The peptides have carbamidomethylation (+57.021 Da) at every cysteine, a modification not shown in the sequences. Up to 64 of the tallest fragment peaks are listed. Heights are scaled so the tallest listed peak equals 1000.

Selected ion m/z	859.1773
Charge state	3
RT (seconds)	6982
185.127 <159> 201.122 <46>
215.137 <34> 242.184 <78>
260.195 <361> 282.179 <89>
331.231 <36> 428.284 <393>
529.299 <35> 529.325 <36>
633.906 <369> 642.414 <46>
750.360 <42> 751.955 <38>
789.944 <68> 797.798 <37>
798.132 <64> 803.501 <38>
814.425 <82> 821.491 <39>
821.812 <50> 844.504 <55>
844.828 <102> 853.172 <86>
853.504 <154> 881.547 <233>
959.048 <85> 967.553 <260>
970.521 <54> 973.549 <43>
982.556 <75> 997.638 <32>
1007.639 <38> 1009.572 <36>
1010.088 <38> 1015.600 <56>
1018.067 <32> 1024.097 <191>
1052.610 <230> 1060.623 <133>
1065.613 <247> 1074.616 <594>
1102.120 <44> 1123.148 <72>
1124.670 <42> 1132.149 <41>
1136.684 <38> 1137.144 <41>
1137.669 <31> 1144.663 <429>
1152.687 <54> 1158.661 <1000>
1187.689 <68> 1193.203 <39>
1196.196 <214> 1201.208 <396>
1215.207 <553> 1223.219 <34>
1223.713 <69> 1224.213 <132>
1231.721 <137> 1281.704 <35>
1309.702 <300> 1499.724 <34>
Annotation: b2 at 185.13, int SL at 201.12, int IT at 215.14, y2-H2O at 242.18, y2 at 260.20, int PAL at 282.18, y3 at 331.23, y4 at 428.28, b6 at 529.30, y5 at 529.33, y11^2 at 633.91, y6 at 642.41, b15^2 at 789.94, y22^3 at 797.80, y22^3 13C at 798.13, y14^2 at 803.50, b9 at 814.43, precursor-H2O^3 at 853.17, precursor-NH3^3 at 853.50, y15^2 at 881.55, b18-NH3^2 at 959.05, b18^2 at 967.55, b10 at 970.52, y9 at 997.64, y18-NH3^2 at 1015.60, b19^2 at 1024.10, b20-H2O^2 at 1065.61, b20^2 at 1074.62, b21^2 at 1123.15, y10-NH3 at 1136.68, y21^2 at 1152.69, b22^2 at 1158.66, y22-NH3^2 at 1187.69, y22^2 at 1196.20, b23^2 at 1215.21, y23^2 at 1231.72, a13 at 1281.70, b13 at 1309.70
Putative peptide: IASGSLLGDRPIELRLLEITPALK
Certainty: 99%
Modifications: none
Monoisotopic mass: 2574.5109 Da
Matched intensity: 74%
Backbone bonds with an ion: 14 of 23
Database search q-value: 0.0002
Neutral mass: 2574.510 Da
Residues whose order the peaks leave open: G4-L6, L7-D9, P11-E13, L14-R15, L16-E18

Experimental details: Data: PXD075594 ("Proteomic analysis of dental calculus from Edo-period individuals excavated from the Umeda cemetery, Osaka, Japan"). Sample conditions: organism: Homo sapiens; material: dental calculus (archaeological). The digestion used trypsin. Data were collected with HCD fragmentation on Q Exactive Plus.